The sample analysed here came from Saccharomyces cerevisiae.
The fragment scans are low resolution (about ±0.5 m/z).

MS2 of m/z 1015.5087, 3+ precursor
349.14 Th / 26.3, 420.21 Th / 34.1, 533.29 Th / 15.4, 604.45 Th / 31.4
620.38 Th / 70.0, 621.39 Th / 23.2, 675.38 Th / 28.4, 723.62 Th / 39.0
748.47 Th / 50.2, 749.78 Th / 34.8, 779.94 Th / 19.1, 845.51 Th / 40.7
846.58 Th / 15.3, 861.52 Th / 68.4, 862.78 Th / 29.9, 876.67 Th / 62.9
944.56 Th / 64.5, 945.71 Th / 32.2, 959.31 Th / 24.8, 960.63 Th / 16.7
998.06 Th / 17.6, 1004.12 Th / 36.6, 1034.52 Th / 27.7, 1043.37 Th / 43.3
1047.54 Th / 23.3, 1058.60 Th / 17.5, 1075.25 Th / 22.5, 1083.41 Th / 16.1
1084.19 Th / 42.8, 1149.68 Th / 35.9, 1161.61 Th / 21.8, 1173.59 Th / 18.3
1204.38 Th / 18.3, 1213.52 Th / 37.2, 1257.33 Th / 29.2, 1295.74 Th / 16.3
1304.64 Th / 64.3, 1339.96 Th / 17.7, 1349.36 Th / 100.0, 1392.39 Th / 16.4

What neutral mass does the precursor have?
3043.504 Da. Working: subtract the proton mass 1.00728 from the m/z, then multiply by 3.

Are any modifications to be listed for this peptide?
Yes. On the peptide: a TMT 6/10/11-plex tag on the N-terminus and carbamidomethylation on C14.

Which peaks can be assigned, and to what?
349.14: y3
420.21: y4
533.29: y5
604.45: b4
620.38: y6
621.39: y6 M+1
675.38: b5
723.62: b13 2+
748.47: y7
845.51: b7
846.58: b7 M+1
861.52: y8
944.56: b8
945.71: b8 M+1
960.63: y9
1043.37: b18 2+
1047.54: y10
1058.60: b9
1161.61: y11
1173.59: b10
1204.38: b21-H2O 2+
1213.52: b21 2+
1339.96: b24-H2O 2+
1392.39: b25 2+

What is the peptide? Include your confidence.
(tmt)-GGFIAGLVNDGNTC(cam)FMNSVLQSLASSR (secure, 99%)

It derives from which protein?
Ubiquitin carboxyl-terminal hydrolase 1 (UBP1, P25037), residues 97 to 123.

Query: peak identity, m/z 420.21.
At m/z 420.21 the ion is y4, which denotes the last 4 residues (ASSR), charge 1+.

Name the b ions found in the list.
b4, b5, b7, b8, b9, b10, b13, b18, b21 and b25.